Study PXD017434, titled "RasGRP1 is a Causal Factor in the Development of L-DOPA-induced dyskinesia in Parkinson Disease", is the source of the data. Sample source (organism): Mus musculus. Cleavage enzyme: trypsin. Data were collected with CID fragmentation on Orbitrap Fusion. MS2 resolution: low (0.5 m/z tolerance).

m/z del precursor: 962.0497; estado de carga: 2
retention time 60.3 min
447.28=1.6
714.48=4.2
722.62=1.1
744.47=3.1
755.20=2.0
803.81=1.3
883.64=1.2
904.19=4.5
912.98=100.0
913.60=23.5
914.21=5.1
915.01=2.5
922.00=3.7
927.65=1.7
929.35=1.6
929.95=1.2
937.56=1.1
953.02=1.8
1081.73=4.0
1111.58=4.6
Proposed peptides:
#1 [+229.1629]-SPAEAK[+229.1629]S[+79.9663]PAAVK[+229.1629], highly likely, 85%
#2 [+229.1629]-S[+79.9663]PAEAK[+229.1629]SPAAVK[+229.1629], less likely, 5%
Too few site-determining ions to place the modification firmly.
Mods: a TMT 6/10/11-plex tag on the N-terminus, a TMT 6/10/11-plex tag on K6, phosphorylation on S7 and a TMT 6/10/11-plex tag on K12
Monoisotopic mass: 1922.0847 Da
Mass error: +0.1 ppm
Cleavages seen: 1 of 11
From protein: Neurofilament heavy polypeptide (Nefh, P19246)
Observed mass: 1922.085 Da
Order not fixed by the main ion series: S1-S7, P8-K12
Labelled peaks, assuming the first:
714.48  y5
1111.58  b7-H3PO4
912.98  precursor-H3PO4 2+